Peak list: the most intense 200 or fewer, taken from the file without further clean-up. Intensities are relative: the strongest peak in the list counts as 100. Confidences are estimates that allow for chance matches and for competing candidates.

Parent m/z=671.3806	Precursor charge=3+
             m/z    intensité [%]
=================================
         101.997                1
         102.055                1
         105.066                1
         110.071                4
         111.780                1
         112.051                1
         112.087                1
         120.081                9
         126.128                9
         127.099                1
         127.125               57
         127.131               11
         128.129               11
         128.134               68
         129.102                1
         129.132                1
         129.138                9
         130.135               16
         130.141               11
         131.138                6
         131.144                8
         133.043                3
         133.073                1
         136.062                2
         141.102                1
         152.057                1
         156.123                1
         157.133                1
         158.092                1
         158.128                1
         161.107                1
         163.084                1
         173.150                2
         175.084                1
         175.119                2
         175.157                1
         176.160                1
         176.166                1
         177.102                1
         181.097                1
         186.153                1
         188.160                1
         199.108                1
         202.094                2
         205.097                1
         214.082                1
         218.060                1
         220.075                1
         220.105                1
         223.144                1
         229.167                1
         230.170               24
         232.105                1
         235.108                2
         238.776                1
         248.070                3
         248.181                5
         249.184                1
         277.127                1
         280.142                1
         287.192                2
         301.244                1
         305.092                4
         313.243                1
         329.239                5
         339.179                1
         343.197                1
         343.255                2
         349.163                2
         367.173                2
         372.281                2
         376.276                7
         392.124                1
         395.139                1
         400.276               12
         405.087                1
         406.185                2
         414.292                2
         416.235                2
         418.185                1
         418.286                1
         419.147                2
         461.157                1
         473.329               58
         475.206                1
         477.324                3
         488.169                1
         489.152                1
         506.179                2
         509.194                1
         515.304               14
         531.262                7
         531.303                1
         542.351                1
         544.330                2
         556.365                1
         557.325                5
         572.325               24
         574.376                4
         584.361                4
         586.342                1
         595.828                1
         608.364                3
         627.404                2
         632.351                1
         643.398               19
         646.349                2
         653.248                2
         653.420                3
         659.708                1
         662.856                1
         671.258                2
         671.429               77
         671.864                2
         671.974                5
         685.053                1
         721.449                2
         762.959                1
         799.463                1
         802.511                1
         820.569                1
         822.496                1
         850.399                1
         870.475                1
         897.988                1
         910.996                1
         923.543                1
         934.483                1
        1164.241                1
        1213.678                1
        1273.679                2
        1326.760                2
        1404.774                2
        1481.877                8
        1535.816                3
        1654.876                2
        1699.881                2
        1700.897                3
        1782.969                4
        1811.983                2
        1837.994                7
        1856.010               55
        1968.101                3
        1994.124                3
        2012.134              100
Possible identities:
- (tmt)-GEDGSGK(tmt)TTLMTK(tmt) - fairly confident
Modifications: a TMT 6/10/11-plex tag on the N-terminus, a TMT 6/10/11-plex tag on K7 and a TMT 6/10/11-plex tag on K13
Calculated monoisotopic mass: 2011.1228 Da
Error: -1.4 ppm
Intensity explained: 46%
Bond coverage: 9 of 12
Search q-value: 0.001
Taxon: Homo sapiens
Measured neutral mass: 2011.120 Da
Cleavage: one end was not made by the enzyme
Order not fixed by the main ion series: G4-K7
Interpreted peaks:
imm. E 102.055
tag reporter 126.128
tag reporter 127.125
tag reporter 127.131
tag reporter 128.129
tag reporter 128.134
tag reporter 129.132
tag reporter 129.138
tag reporter 130.135
tag reporter 130.141
tag reporter 131.138
tag reporter 131.144
intact tag 230.170
b1 287.192
y1 376.276
b2 416.235
y2 477.324
b3 531.262
b8++ 595.828
y3 608.364
b9++ 646.349
y4 721.449
y5 822.496
y6 923.543
b9-H2O 1273.679
b10 1404.774
y10 1481.877
b11 1535.816
parent 2012.134

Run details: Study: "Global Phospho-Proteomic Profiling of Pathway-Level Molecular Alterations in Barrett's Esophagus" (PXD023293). Sampled organism(s): Homo sapiens. The sample: material: esophageal biopsy; multiplexed: Barrett's esophagus, paired adjacent normal and non-Barrett's control biopsies. Protein cleavage by trypsin. What were the spectra measured on? Q Exactive HF-X. Note that fragments of known charge are reported as if singly charged.